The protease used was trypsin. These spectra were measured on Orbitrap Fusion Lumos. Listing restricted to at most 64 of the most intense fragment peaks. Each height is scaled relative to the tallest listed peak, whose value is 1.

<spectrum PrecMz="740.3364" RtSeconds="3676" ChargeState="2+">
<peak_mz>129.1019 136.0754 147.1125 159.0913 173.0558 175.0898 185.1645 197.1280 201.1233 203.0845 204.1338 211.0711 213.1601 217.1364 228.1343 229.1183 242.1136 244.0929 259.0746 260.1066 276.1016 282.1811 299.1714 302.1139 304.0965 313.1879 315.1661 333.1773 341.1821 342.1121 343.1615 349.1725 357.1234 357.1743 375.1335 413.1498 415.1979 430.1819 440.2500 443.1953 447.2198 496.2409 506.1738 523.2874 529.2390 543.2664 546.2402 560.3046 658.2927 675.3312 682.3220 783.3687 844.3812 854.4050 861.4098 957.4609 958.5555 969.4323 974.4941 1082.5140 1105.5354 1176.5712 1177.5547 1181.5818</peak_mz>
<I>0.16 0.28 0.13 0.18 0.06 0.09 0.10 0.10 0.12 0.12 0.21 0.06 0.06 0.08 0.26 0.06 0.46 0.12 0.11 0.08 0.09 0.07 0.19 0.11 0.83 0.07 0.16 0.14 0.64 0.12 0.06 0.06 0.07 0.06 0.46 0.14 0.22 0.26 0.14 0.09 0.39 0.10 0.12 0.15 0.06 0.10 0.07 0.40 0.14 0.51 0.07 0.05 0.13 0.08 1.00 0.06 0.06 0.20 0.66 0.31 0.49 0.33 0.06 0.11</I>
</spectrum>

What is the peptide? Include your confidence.
DGMAMLWDLNEGK 0.99

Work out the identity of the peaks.
147.1125 is y1, 204.1338 is y2, 333.1773 is y3, 447.2198 is y4, 560.3046 is y5, 675.3312 is y6, 861.4098 is y7, 974.4941 is y8, 1105.5354 is y9, 1176.5712 is y10, 173.0558 is b2, 304.0965 is b3, 375.1335 is b4, 506.1738 is b5, 129.1019 is y1-H2O, 315.1661 is y3-H2O, 844.3812 is y7-NH3, 957.4609 is y8-NH3, 357.1234 is b4-H2O, 276.1016 is a3, 175.0898 is internal MA-CO, 201.1233 is internal DL-CO, 203.0845 is internal MA, 228.1343 is internal LN, 229.1183 is internal DL, 244.0929 is internal NE, 260.1066 is internal GMA, 302.1139 is internal WD, 343.1615 is internal DLN, 357.1743 is internal LNE, 415.1979 is internal LWD, 529.2390 is internal WDLN, 546.2402 is internal MLWD, 159.0913 is imm(W)